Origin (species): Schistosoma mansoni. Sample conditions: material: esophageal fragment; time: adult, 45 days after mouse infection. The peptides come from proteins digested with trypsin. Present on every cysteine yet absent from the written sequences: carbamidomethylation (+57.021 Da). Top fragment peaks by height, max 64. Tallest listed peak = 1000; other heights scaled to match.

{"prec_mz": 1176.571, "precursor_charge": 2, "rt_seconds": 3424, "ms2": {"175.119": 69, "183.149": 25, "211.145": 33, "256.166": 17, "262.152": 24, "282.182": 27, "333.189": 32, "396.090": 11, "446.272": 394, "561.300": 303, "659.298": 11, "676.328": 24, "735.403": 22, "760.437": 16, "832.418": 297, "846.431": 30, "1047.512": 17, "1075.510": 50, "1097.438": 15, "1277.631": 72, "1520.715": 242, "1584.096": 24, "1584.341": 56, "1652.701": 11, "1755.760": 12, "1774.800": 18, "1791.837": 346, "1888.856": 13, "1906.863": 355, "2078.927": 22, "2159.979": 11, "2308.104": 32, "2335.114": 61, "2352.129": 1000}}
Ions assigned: 175.12 = y1 +R; 262.15 = y2 +S; 333.19 = y3 +A; 446.27 = y4 +L; 561.30 = y5 +D; 676.33 = y6 +D; 846.43 = y8 +GL; 1277.63 = y12; 1520.72 = y14 +NE; 256.17 = b3 +GVV; 832.42 = b9; 1075.51 = b11 +NE; 1791.84 = b18; 1906.86 = b19 +D; 659.30 = y6-NH3; 1774.80 = b18-NH3; 1888.86 = b19-H2O; 1047.51 = a11; 2352.13 = precursor; 183.15 = internal PL-CO; 211.15 = internal PL; 282.18 = internal PLA
Interpretation: GVVPLAGTDNETTTQGLDDLASR, carrying a sodium ion in place of a proton (+21.982 Da) at an undetermined site, 40%